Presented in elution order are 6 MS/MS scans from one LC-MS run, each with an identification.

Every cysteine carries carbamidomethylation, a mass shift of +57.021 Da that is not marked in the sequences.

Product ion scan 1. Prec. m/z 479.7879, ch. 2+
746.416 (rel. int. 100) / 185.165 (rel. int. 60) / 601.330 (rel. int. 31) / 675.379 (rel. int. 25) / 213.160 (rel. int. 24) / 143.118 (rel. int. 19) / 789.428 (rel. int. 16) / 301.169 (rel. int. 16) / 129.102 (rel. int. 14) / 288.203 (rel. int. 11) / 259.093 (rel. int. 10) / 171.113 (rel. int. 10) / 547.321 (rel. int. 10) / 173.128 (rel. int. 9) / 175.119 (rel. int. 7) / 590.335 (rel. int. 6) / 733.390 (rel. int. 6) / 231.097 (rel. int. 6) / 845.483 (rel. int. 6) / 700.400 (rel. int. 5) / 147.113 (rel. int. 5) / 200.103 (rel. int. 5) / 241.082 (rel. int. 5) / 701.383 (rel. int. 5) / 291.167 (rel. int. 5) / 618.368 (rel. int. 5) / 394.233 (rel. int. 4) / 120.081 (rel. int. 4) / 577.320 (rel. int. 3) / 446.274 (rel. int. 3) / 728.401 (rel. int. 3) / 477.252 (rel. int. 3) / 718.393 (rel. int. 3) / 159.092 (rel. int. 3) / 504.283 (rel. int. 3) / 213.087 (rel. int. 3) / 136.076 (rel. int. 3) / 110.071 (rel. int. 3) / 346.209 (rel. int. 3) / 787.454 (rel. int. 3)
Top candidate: LVAGATSIAR, probability 0.99
Peak identities:
746.416 (rel. int. 100) "y8" / 185.165 (rel. int. 60) "a2" / 601.330 (rel. int. 31) "y6-NH3" / 675.379 (rel. int. 25) "y7" / 213.160 (rel. int. 24) "b2" / 143.118 (rel. int. 19) "int VA-CO" / 789.428 (rel. int. 16) "unassigned" / 301.169 (rel. int. 16) "y6-NH3²⁺" / 129.102 (rel. int. 14) "unassigned" / 288.203 (rel. int. 11) "unassigned" / 259.093 (rel. int. 10) "unassigned" / 171.113 (rel. int. 10) "int VA" / 547.321 (rel. int. 10) "y5" / 173.128 (rel. int. 9) "unassigned" / 175.119 (rel. int. 7) "y1" / 590.335 (rel. int. 6) "unassigned" / 733.390 (rel. int. 6) "unassigned" / 231.097 (rel. int. 6) "unassigned" / 845.483 (rel. int. 6) "y9" / 700.400 (rel. int. 5) "unassigned" / 147.113 (rel. int. 5) "unassigned" / 200.103 (rel. int. 5) "int AGA" / 241.082 (rel. int. 5) "unassigned" / 701.383 (rel. int. 5) "unassigned" / 291.167 (rel. int. 5) "unassigned" / 618.368 (rel. int. 5) "unassigned" / 394.233 (rel. int. 4) "unassigned" / 120.081 (rel. int. 4) "unassigned" / 577.320 (rel. int. 3) "unassigned" / 446.274 (rel. int. 3) "y4" / 728.401 (rel. int. 3) "y8-H2O" / 477.252 (rel. int. 3) "unassigned" / 718.393 (rel. int. 3) "unassigned" / 159.092 (rel. int. 3) "unassigned" / 504.283 (rel. int. 3) "unassigned" / 213.087 (rel. int. 3) "unassigned" / 136.076 (rel. int. 3) "unassigned" / 110.071 (rel. int. 3) "unassigned" / 346.209 (rel. int. 3) "unassigned" / 787.454 (rel. int. 3) "unassigned"

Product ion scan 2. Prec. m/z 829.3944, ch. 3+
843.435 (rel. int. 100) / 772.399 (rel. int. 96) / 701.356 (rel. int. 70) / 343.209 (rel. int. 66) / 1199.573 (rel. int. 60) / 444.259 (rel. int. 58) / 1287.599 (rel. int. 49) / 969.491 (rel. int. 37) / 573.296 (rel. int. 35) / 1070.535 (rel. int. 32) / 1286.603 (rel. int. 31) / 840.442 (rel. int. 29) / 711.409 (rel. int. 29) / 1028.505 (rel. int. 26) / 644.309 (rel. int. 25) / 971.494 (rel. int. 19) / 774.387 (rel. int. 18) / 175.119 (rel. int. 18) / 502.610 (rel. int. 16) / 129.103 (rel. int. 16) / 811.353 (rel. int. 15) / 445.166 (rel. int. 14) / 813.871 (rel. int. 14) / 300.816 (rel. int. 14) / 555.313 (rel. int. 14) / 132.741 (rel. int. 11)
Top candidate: KPSLEGVEETESN[+0.9840]GGQAAQETPAR, probability 0.90
Peak identities:
843.435 (rel. int. 100) "y8" / 772.399 (rel. int. 96) "y7" / 701.356 (rel. int. 70) "y6" / 343.209 (rel. int. 66) "y3" / 1199.573 (rel. int. 60) "b11" / 444.259 (rel. int. 58) "y4" / 1287.599 (rel. int. 49) "y13" / 969.491 (rel. int. 37) "b9" / 573.296 (rel. int. 35) "y5" / 1070.535 (rel. int. 32) "b10" / 1286.603 (rel. int. 31) "b12" / 840.442 (rel. int. 29) "b8" / 711.409 (rel. int. 29) "b7" / 1028.505 (rel. int. 26) "y10" / 644.309 (rel. int. 25) "y13²⁺" / 971.494 (rel. int. 19) "y9" / 774.387 (rel. int. 18) "unassigned" / 175.119 (rel. int. 18) "y1" / 502.610 (rel. int. 16) "unassigned" / 129.103 (rel. int. 16) "unassigned" / 811.353 (rel. int. 15) "unassigned" / 445.166 (rel. int. 14) "unassigned" / 813.871 (rel. int. 14) "b16-NH3²⁺" / 300.816 (rel. int. 14) "unassigned" / 555.313 (rel. int. 14) "b5" / 132.741 (rel. int. 11) "unassigned"

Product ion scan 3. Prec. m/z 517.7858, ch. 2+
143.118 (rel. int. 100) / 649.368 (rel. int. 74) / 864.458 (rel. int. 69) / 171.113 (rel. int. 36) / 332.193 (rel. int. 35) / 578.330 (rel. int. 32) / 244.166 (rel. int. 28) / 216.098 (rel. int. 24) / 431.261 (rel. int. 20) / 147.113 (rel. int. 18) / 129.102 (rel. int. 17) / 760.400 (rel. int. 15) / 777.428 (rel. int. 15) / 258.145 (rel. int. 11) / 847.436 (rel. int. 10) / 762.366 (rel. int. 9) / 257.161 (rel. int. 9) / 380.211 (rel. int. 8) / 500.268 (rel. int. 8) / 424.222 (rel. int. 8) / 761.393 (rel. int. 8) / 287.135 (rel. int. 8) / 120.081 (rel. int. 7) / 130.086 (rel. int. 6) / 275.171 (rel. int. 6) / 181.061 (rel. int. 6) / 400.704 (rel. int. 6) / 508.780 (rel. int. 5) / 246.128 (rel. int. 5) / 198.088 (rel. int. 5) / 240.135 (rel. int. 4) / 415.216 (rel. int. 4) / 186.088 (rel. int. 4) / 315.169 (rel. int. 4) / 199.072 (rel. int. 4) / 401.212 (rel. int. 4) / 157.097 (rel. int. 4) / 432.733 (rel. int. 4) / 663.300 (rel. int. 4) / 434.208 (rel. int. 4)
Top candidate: GLSQAFVGQK, probability 0.99
Peak identities:
143.118 (rel. int. 100) "a2" / 649.368 (rel. int. 74) "y6" / 864.458 (rel. int. 69) "y8" / 171.113 (rel. int. 36) "b2" / 332.193 (rel. int. 35) "y3" / 578.330 (rel. int. 32) "y5" / 244.166 (rel. int. 28) "unassigned" / 216.098 (rel. int. 24) "int SQ" / 431.261 (rel. int. 20) "y4" / 147.113 (rel. int. 18) "y1" / 129.102 (rel. int. 17) "y1-H2O" / 760.400 (rel. int. 15) "b8" / 777.428 (rel. int. 15) "y7" / 258.145 (rel. int. 11) "b3" / 847.436 (rel. int. 10) "y8-NH3" / 762.366 (rel. int. 9) "unassigned" / 257.161 (rel. int. 9) "y2-H2O" / 380.211 (rel. int. 8) "unassigned" / 500.268 (rel. int. 8) "unassigned" / 424.222 (rel. int. 8) "y8-NH3²⁺" / 761.393 (rel. int. 8) "unassigned" / 287.135 (rel. int. 8) "int SQA" / 120.081 (rel. int. 7) "immonium F" / 130.086 (rel. int. 6) "y1-NH3" / 275.171 (rel. int. 6) "y2" / 181.061 (rel. int. 6) "unassigned" / 400.704 (rel. int. 6) "unassigned" / 508.780 (rel. int. 5) "precursor-H2O²⁺" / 246.128 (rel. int. 5) "unassigned" / 198.088 (rel. int. 5) "int SQ-H2O" / 240.135 (rel. int. 4) "b3-H2O" / 415.216 (rel. int. 4) "unassigned" / 186.088 (rel. int. 4) "int GQ" / 315.169 (rel. int. 4) "y3-NH3" / 199.072 (rel. int. 4) "unassigned" / 401.212 (rel. int. 4) "unassigned" / 157.097 (rel. int. 4) "int VG" / 432.733 (rel. int. 4) "y8²⁺" / 663.300 (rel. int. 4) "unassigned" / 434.208 (rel. int. 4) "unassigned"

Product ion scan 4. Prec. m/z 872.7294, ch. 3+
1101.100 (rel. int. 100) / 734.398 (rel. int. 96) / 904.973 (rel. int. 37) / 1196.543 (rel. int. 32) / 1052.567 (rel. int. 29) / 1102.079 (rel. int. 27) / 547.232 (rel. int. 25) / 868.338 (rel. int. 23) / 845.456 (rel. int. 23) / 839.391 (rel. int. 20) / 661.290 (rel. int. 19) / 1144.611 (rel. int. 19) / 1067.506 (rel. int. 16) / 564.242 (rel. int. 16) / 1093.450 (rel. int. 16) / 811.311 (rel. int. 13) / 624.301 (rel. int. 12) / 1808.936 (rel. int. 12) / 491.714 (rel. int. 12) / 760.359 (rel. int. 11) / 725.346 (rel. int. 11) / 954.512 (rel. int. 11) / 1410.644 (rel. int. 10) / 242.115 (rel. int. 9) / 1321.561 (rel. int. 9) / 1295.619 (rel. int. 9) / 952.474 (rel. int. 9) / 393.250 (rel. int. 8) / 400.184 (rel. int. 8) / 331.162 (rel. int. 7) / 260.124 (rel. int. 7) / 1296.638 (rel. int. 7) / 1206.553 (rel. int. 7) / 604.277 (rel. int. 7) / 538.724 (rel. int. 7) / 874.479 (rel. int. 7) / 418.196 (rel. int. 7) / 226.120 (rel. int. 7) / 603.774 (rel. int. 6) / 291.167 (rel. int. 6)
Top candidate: GATGHEEEGPQLDVEDLNTGFEGSK, probability 0.99
Peak identities:
1101.100 (rel. int. 100) "unassigned" / 734.398 (rel. int. 96) "unassigned" / 904.973 (rel. int. 37) "unassigned" / 1196.543 (rel. int. 32) "y11" / 1052.567 (rel. int. 29) "unassigned" / 1102.079 (rel. int. 27) "unassigned" / 547.232 (rel. int. 25) "b11²⁺" / 868.338 (rel. int. 23) "b9" / 845.456 (rel. int. 23) "unassigned" / 839.391 (rel. int. 20) "y8" / 661.290 (rel. int. 19) "b13²⁺" / 1144.611 (rel. int. 19) "unassigned" / 1067.506 (rel. int. 16) "y10" / 564.242 (rel. int. 16) "unassigned" / 1093.450 (rel. int. 16) "b11" / 811.311 (rel. int. 13) "b8" / 624.301 (rel. int. 12) "y6" / 1808.936 (rel. int. 12) "unassigned" / 491.714 (rel. int. 12) "unassigned" / 760.359 (rel. int. 11) "unassigned" / 725.346 (rel. int. 11) "y7" / 954.512 (rel. int. 11) "unassigned" / 1410.644 (rel. int. 10) "y13" / 242.115 (rel. int. 9) "unassigned" / 1321.561 (rel. int. 9) "b13" / 1295.619 (rel. int. 9) "y12" / 952.474 (rel. int. 9) "y9" / 393.250 (rel. int. 8) "unassigned" / 400.184 (rel. int. 8) "unassigned" / 331.162 (rel. int. 7) "unassigned" / 260.124 (rel. int. 7) "unassigned" / 1296.638 (rel. int. 7) "unassigned" / 1206.553 (rel. int. 7) "b12" / 604.277 (rel. int. 7) "b12²⁺ M+1" / 538.724 (rel. int. 7) "b11-NH3²⁺" / 874.479 (rel. int. 7) "unassigned" / 418.196 (rel. int. 7) "unassigned" / 226.120 (rel. int. 7) "unassigned" / 603.774 (rel. int. 6) "b12²⁺" / 291.167 (rel. int. 6) "y3"

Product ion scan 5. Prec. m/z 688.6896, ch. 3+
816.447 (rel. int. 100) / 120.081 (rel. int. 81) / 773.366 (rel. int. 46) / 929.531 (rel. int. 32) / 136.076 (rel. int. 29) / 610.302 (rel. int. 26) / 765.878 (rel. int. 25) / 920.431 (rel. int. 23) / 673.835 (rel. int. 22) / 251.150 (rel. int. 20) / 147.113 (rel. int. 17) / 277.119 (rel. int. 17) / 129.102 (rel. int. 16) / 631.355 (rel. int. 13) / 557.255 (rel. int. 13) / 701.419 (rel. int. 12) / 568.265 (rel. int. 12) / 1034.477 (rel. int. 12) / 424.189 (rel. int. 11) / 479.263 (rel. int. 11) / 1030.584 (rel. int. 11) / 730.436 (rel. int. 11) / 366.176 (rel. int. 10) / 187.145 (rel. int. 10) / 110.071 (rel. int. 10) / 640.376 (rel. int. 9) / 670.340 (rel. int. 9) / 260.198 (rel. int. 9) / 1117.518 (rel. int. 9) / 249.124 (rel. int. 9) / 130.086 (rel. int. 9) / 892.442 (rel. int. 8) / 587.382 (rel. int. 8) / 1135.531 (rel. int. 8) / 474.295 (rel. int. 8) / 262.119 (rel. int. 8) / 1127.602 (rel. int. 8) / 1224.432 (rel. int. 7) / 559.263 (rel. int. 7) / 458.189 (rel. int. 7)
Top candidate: LHDLMYFNTLN[+0.9840]NIDVIK, probability 0.95
Peak identities:
816.447 (rel. int. 100) "y7" / 120.081 (rel. int. 81) "immonium F" / 773.366 (rel. int. 46) "b6" / 929.531 (rel. int. 32) "y8" / 136.076 (rel. int. 29) "immonium Y" / 610.302 (rel. int. 26) "b5" / 765.878 (rel. int. 25) "unassigned" / 920.431 (rel. int. 23) "b7" / 673.835 (rel. int. 22) "unassigned" / 251.150 (rel. int. 20) "b2" / 147.113 (rel. int. 17) "y1" / 277.119 (rel. int. 17) "unassigned" / 129.102 (rel. int. 16) "y1-H2O" / 631.355 (rel. int. 13) "unassigned" / 557.255 (rel. int. 13) "unassigned" / 701.419 (rel. int. 12) "y6" / 568.265 (rel. int. 12) "b9²⁺" / 1034.477 (rel. int. 12) "b8" / 424.189 (rel. int. 11) "unassigned" / 479.263 (rel. int. 11) "b4" / 1030.584 (rel. int. 11) "y9" / 730.436 (rel. int. 11) "unassigned" / 366.176 (rel. int. 10) "b3" / 187.145 (rel. int. 10) "unassigned" / 110.071 (rel. int. 10) "immonium H" / 640.376 (rel. int. 9) "unassigned" / 670.340 (rel. int. 9) "unassigned" / 260.198 (rel. int. 9) "y2" / 1117.518 (rel. int. 9) "b9-H2O" / 249.124 (rel. int. 9) "unassigned" / 130.086 (rel. int. 9) "y1-NH3" / 892.442 (rel. int. 8) "a7" / 587.382 (rel. int. 8) "y5" / 1135.531 (rel. int. 8) "b9" / 474.295 (rel. int. 8) "y4" / 262.119 (rel. int. 8) "int FN" / 1127.602 (rel. int. 8) "y10-NH3" / 1224.432 (rel. int. 7) "unassigned" / 559.263 (rel. int. 7) "b9-H2O²⁺" / 458.189 (rel. int. 7) "int N[+0.9840]NID"

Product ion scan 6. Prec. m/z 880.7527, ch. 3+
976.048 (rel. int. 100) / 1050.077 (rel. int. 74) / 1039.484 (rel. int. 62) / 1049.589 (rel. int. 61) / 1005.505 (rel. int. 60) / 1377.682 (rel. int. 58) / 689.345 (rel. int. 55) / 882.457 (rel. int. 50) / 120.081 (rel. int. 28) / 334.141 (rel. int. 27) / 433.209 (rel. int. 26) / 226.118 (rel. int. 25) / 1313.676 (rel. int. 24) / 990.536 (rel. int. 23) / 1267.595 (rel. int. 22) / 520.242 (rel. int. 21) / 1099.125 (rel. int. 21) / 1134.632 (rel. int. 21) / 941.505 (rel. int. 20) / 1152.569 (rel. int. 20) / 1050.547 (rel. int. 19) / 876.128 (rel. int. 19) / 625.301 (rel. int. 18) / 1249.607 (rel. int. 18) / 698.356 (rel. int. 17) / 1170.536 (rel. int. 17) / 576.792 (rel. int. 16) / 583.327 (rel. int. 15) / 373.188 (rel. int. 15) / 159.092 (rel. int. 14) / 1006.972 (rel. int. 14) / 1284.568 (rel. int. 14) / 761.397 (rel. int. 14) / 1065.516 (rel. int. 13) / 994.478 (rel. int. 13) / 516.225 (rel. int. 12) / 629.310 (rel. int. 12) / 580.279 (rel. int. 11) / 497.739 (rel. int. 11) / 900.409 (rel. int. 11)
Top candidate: ATDDLINVTGGLWNMPEDN[+0.9840]GLHTR, probability 0.90
Peak identities:
976.048 (rel. int. 100) "unassigned" / 1050.077 (rel. int. 74) "unassigned" / 1039.484 (rel. int. 62) "y9" / 1049.589 (rel. int. 61) "unassigned" / 1005.505 (rel. int. 60) "unassigned" / 1377.682 (rel. int. 58) "unassigned" / 689.345 (rel. int. 55) "unassigned" / 882.457 (rel. int. 50) "unassigned" / 120.081 (rel. int. 28) "unassigned" / 334.141 (rel. int. 27) "unassigned" / 433.209 (rel. int. 26) "unassigned" / 226.118 (rel. int. 25) "unassigned" / 1313.676 (rel. int. 24) "unassigned" / 990.536 (rel. int. 23) "unassigned" / 1267.595 (rel. int. 22) "unassigned" / 520.242 (rel. int. 21) "y9²⁺" / 1099.125 (rel. int. 21) "unassigned" / 1134.632 (rel. int. 21) "unassigned" / 941.505 (rel. int. 20) "unassigned" / 1152.569 (rel. int. 20) "b12-H2O" / 1050.547 (rel. int. 19) "unassigned" / 876.128 (rel. int. 19) "unassigned" / 625.301 (rel. int. 18) "unassigned" / 1249.607 (rel. int. 18) "unassigned" / 698.356 (rel. int. 17) "y6" / 1170.536 (rel. int. 17) "y10" / 576.792 (rel. int. 16) "unassigned" / 583.327 (rel. int. 15) "y5" / 373.188 (rel. int. 15) "unassigned" / 159.092 (rel. int. 14) "immonium W" / 1006.972 (rel. int. 14) "unassigned" / 1284.568 (rel. int. 14) "y11" / 761.397 (rel. int. 14) "unassigned" / 1065.516 (rel. int. 13) "unassigned" / 994.478 (rel. int. 13) "unassigned" / 516.225 (rel. int. 12) "b5" / 629.310 (rel. int. 12) "b6" / 580.279 (rel. int. 11) "unassigned" / 497.739 (rel. int. 11) "unassigned" / 900.409 (rel. int. 11) "unassigned"

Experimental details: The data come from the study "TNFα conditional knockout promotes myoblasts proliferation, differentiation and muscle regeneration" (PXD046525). Source organism: Mus musculus. Recorded for this sample: material: primary myoblasts; genotype: floxed control (Tnf flox); time: 2 days differentiation; extract: cytoplasmic protein fraction. Proteins were subjected to digestion with trypsin. Instrument: Orbitrap Exploris 480 (fragmentation by HCD).